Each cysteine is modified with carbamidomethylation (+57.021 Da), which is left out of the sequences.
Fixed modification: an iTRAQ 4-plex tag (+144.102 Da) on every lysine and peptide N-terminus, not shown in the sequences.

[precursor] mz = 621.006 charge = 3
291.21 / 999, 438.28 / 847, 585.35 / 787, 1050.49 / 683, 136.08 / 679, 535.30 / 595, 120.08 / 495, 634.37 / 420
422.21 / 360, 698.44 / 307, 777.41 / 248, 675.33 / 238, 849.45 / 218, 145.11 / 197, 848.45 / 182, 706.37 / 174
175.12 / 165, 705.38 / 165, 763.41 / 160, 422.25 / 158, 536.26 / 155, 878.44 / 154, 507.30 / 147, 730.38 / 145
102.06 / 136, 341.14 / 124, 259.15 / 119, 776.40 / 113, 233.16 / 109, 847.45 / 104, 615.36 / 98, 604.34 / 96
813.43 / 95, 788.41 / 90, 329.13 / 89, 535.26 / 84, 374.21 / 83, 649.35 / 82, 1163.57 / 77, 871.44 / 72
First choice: NYIVEDGDIIFFK
ID confidence: 99%
Other possibilities: n/a
Molecular formula: C83[13C]6H133N17[15N]2O24; Bonds covered: 11 of 12; From protein: Obg-like ATPase 1 (Ola1, Q9CZ30); Location: 374-386; Order taken from the database: G7-D8
Ions assigned: imm. E = 102.06; imm. F = 120.08; imm. Y = 136.08; cleaved tag = 145.11; b1 = 259.15; y1 = 291.21; b2 = 422.21; y2 = 438.28; a3 = 507.30; b3 = 535.30; y3 = 585.35; b4 = 634.37; y4 = 698.44; b5 = 763.41; b6 = 878.44; b8 = 1050.49; b9 = 1163.57

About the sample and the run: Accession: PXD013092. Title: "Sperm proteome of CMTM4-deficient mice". Organism of origin: Mus musculus. Recorded for this sample: material: sperm; itraq mix: Cmtm4 knockout and wild type. The digestion used trypsin. Mass spectrometer used: Q Exactive.